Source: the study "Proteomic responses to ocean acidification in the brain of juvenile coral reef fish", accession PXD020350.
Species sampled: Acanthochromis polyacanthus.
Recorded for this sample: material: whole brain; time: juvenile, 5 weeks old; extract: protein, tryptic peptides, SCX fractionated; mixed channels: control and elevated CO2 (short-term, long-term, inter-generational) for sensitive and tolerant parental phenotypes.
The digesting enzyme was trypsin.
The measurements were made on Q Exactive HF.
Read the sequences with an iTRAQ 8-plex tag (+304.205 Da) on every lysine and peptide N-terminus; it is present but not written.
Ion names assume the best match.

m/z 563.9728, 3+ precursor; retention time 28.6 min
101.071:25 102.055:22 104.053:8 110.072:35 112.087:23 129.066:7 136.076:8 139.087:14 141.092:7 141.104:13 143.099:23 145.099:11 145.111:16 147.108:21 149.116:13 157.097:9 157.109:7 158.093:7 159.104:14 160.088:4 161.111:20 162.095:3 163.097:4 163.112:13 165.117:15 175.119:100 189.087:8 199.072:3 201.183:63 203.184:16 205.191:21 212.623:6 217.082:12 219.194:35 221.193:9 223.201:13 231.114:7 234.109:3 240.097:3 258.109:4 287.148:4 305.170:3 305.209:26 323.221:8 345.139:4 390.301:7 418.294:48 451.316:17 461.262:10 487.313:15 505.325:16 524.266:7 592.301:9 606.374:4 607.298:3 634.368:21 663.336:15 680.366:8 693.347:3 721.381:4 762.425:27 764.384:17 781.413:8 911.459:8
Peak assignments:
175.119	y1 +R
305.170	y4²⁺ +MFR
680.366	y5 +A
781.413	y6 +T
418.294	b1 +I
505.325	b2 +S
634.368	b3 +E
762.425	b4 +Q
157.109	y1-H2O
158.093	y1-NH3
461.262	y3-NH3
592.301	y4-NH3
663.336	y5-NH3
764.384	y6-NH3
911.459	y7-NH3
487.313	b2-H2O
390.301	a1
606.374	a3
345.139	int. SEQ
101.071	Imm-Q
102.055	Imm-E
104.053	Imm-M
112.087	Imm-R-NH3
305.209	whole tag
Hits:
- ISEQFTAMFRR	99%
Modifications: only the fixed ones
Formula: C68[13C]7H120N21[15N]O20S
Calculated monoisotopic mass: 1688.8975 Da
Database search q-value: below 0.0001
Neutral mass: 1688.897 Da